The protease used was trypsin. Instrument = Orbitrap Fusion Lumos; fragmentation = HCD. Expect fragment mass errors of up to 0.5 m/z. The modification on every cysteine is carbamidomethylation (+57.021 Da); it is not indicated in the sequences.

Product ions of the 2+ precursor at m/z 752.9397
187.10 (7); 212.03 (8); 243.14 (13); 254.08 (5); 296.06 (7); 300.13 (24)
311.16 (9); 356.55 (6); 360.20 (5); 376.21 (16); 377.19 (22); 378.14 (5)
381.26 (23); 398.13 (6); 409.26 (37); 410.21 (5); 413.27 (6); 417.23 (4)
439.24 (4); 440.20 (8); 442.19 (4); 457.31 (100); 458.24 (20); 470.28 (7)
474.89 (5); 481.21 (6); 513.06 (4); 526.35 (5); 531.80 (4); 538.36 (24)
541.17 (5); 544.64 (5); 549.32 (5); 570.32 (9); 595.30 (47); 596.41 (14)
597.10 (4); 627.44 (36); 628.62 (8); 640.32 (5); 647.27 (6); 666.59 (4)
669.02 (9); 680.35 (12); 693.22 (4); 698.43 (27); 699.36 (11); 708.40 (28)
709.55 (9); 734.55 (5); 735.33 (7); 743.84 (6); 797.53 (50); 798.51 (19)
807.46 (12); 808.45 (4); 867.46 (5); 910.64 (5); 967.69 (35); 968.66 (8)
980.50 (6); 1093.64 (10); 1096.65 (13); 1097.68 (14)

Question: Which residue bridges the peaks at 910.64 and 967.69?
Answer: Gap 57.05: glycine (G), residue mass 57.02.

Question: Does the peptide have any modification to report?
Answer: Yes, specifically cyclisation to pyroglutamate on the N-terminus.

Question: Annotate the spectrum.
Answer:
* 296.06 = b3
* 360.20 = y3
* 381.26 = a4
* 409.26 = b4
* 410.21 = b4 isotope
* 439.24 = y4-H2O
* 440.20 = y4-NH3
* 457.31 = y4
* 458.24 = y4 isotope
* 538.36 = b5
* 570.32 = y5
* 595.30 = b6
* 596.41 = b6 isotope
* 627.44 = y6
* 628.62 = y6 isotope
* 698.43 = y7
* 699.36 = y7 isotope
* 708.40 = b7
* 709.55 = b7 isotope
* 797.53 = y8
* 798.51 = y8 isotope
* 807.46 = b8
* 808.45 = b8 isotope
* 910.64 = y9
* 967.69 = y10
* 968.66 = y10 isotope
* 1096.65 = y11

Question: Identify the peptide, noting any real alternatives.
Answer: (-17.03)-QAIIEGIVAGIPNVK (99%)

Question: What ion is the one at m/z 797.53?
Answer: Identity of m/z 797.53: y8 - the last 8 residues (VAGIPNVK), charge 1+.